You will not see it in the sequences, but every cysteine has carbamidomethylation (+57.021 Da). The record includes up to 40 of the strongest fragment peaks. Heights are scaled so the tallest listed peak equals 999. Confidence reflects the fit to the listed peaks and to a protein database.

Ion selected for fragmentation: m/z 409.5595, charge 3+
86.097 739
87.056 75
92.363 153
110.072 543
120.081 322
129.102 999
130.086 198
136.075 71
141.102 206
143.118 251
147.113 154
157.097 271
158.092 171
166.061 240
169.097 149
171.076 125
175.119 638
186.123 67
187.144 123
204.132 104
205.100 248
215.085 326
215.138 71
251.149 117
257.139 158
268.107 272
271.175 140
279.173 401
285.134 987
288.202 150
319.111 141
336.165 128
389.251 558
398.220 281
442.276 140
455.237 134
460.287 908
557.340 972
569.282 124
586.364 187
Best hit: FHLGNTPATLR
Chance of being right: 99%
Mods: none; Molecular formula: C55H87N17O15; Calculated mass: 1225.6568 Da; Precursor error: -0.1 ppm; Bonds covered: 9 of 10; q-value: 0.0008; Protein match: Tripeptidyl-peptidase 1 (TPP1, B5X2E6); Location: 193-203; Observed mass: 1225.657 Da; Residues the ladder does not order: F1-H2
Fragment ions: imm. L/I (86.097); imm. N (87.056); imm. H (110.072); imm. F (120.081); internal PA-CO (141.102); y1-NH3 (158.092); internal PA (169.097); y1 (175.119); y3-H2O++ (186.123); internal TL-CO (187.144); internal TL (215.138); internal HL (251.149); a2 (257.139); y2-NH3 (271.175); y5++ (279.173); b2 (285.134); y2 (288.202); y3 (389.251); b3 (398.220); y4-H2O (442.276); b4 (455.237); y4 (460.287); y5 (557.340); b5 (569.282)

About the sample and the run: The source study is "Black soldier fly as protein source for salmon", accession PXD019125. This one is from Salmo salar. Recorded for this sample: material: skin mucus; time: 7 weeks of feeding. Digestion was done with trypsin. The fragmentation method was HCD, and the measurements were made on Q Exactive.